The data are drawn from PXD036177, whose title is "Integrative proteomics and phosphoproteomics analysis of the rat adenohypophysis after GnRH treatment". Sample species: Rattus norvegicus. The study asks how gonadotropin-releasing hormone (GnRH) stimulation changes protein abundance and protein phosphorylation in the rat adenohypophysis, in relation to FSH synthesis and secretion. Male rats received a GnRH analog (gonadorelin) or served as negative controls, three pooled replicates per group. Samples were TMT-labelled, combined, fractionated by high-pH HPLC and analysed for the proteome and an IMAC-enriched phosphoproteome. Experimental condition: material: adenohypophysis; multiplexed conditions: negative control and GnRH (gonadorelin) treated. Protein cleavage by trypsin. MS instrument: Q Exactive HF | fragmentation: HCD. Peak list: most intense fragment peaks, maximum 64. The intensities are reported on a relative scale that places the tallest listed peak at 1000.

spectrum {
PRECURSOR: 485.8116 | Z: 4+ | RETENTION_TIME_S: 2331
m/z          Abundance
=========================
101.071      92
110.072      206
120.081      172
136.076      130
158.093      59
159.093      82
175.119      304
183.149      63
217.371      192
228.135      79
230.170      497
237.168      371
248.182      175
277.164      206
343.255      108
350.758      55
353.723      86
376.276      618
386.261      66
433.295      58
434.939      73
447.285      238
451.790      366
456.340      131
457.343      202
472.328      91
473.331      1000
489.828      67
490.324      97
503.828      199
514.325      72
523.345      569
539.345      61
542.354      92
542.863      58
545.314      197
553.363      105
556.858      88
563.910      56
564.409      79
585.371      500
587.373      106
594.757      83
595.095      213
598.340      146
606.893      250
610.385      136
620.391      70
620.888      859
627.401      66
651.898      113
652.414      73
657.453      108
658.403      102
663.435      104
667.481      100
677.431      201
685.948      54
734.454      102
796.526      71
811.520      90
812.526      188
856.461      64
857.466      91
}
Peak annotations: y1 +K(+229.16) (376.276) | y2 +P (473.331) | y2++ (237.168) | y3 +N (587.373) | b3 +(+229.16)-DLS (545.314) | b4++ +K(+229.16) (451.790) | b6++ +PI (556.858) | b7++ +G (585.371) | b8++ +A (620.888) | b9++ +L (677.431) | b10++ +N (734.454) | internal-SK(+229.16)P (542.354) | whole tag (230.170)
Possible identities:
1) (+229.16)-DLSK(+229.16)PIGALNPK(+229.16)	secure
Mods: a TMT 6/10/11-plex tag on the N-terminus, a TMT 6/10/11-plex tag on K4 and a TMT 6/10/11-plex tag on K12
Chemical formula: C80[13C]12H157N18[15N]3O23
Monoisotopic mass: 1939.2075 Da
Mass error: +5.0 ppm
Bond coverage: 8 of 11
Observed mass: 1939.217 Da